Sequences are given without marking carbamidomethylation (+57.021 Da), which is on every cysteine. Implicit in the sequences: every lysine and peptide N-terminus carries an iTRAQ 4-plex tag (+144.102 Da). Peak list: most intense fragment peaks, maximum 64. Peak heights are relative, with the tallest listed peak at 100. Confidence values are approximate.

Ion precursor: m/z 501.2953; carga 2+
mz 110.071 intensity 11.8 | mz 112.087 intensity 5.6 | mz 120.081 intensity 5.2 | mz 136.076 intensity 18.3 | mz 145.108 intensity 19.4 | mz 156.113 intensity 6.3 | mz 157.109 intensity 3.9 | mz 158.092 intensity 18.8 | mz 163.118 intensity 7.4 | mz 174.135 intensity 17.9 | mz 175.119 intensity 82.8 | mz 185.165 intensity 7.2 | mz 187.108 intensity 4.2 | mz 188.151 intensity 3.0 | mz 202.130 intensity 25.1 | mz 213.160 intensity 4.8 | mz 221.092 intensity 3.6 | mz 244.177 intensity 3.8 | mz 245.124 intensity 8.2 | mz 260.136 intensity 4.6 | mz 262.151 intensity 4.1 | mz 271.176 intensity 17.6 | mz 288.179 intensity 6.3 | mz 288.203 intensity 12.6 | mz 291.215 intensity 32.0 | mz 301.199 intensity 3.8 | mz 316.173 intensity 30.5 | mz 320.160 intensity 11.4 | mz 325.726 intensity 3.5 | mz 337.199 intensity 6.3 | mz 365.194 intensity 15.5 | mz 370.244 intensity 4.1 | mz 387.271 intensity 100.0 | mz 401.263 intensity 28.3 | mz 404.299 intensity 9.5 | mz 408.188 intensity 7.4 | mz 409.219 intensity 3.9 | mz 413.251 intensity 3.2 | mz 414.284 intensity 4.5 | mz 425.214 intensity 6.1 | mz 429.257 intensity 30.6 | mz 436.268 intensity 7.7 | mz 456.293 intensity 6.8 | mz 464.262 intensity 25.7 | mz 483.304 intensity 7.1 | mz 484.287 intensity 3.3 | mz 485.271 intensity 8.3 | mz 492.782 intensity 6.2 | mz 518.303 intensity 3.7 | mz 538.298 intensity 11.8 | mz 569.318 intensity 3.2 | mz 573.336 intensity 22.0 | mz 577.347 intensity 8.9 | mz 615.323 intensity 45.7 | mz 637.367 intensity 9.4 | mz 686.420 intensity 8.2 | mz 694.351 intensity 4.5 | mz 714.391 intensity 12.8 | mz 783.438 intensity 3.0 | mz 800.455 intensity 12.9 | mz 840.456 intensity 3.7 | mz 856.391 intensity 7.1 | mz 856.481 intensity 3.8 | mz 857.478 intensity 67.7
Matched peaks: 112.087: imm R-17, 145.108: whole tag, 157.109: y1-18, 158.092: y1-17, 174.135: a1, 175.119: y1, 185.165: VI-28 internal, 202.130: b1, 213.160: VI internal, 271.176: y2-17, 288.179: a2, 288.203: y2, 316.173: b2, 370.244: y3-17, 387.271: y3, 401.263: a3, 429.257: b3, 484.287: y4-18, 485.271: y4-17, 492.782: p-17^2, 573.336: y5, 615.323: b5, 686.420: y6, 714.391: b6, 783.438: y7-17, 800.455: y7
Ranking: {"GNLAN(+0.98)VIR": "99%"}
Matched intensity: 60%
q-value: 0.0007
Observed mass: 1000.576 Da
Residues whose order the peaks leave open: A4-N5

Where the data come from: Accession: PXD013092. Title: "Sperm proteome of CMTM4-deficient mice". The sample is from Mus musculus. Recorded for this sample: material: sperm; itraq mix: Cmtm4 knockout and wild type. The digestion used trypsin. Instrument: Q Exactive.